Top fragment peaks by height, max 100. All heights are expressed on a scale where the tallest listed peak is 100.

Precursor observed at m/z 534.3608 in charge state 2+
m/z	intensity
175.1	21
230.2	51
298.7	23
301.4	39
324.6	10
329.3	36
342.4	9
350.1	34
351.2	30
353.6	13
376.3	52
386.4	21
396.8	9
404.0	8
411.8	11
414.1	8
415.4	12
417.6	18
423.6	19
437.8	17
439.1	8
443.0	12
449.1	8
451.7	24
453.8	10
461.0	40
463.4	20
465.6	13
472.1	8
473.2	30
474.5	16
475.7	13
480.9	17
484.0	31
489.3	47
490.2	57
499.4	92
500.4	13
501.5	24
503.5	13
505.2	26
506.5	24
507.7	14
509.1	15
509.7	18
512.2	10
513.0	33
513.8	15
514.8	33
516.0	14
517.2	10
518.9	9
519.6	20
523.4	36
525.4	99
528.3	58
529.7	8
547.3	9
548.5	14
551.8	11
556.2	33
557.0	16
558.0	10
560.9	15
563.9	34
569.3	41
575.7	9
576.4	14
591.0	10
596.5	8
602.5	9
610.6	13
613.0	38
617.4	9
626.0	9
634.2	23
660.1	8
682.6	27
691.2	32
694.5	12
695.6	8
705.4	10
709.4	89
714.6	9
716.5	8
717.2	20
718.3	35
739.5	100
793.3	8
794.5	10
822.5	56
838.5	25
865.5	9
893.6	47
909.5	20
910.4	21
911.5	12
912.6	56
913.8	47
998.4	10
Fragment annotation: 175.1: y1, 301.4: a1, 329.3: b1, 386.4: b2, 499.4: b3, 500.4: b3 isotope, 525.4: parent-H2O^2+, 569.3: y5, 596.5: b4, 682.6: y6, 709.4: b5, 739.5: y7, 822.5: b6, 893.6: b7
Candidate: (+229.16)-VGLPLLAR (prob. 0.99)
Modifications: a TMT 6/10/11-plex tag on the N-terminus | Error: +0.5 ppm | Cleavages seen: 7 of 7 | Species: Paratrimastix pyriformis

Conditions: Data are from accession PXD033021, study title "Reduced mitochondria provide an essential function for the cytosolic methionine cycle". Taxon: Paratrimastix pyriformis. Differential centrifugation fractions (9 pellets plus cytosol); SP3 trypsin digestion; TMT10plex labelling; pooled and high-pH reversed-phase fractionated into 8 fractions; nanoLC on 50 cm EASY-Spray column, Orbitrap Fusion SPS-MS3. Recorded for this sample: material: cells; tmt channels: differential centrifugation subcellular fractions (LOPIT). Proteolysis: trypsin. Which instrument and fragmentation? Orbitrap Fusion and CID. Expect fragment mass errors of up to 0.5 m/z.